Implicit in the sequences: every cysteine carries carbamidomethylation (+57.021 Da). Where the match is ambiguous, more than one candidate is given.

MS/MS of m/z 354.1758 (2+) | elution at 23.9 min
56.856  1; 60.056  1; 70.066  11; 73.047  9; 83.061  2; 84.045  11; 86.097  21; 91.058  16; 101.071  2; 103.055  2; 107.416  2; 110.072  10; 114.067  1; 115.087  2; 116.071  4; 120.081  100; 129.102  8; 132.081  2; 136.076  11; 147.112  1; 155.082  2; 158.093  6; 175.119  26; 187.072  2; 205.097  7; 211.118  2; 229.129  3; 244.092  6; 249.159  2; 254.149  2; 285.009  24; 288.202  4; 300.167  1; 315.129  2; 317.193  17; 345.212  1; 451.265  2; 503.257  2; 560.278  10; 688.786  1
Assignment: FGADAAR (98%)
Chemical formula: C30H46N10O10
Mass error: -3.9 ppm
Intensity explained: 54%
Protein match: Leucine--tRNA ligase, cytoplasmic (CDC60, P26637)
Taxon: Saccharomyces cerevisiae
Ion assignments: y1 (175.119) | y3 (317.193) | y5 (503.257) | y6 (560.278) | b2 (205.097) | y1-17 (158.093) | y2-17 (229.129) | y3-17 (300.167) | AD internal (187.072) | GAD internal (244.092) | GADA internal (315.129) | imm F (120.081)

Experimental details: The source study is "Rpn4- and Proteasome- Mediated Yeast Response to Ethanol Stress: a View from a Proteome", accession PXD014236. The sample was obtained from Saccharomyces cerevisiae. Recorded for this sample: medium: YPD. Enzyme used for proteolysis: trypsin. Tandem mass spectra were obtained on Q Exactive HF.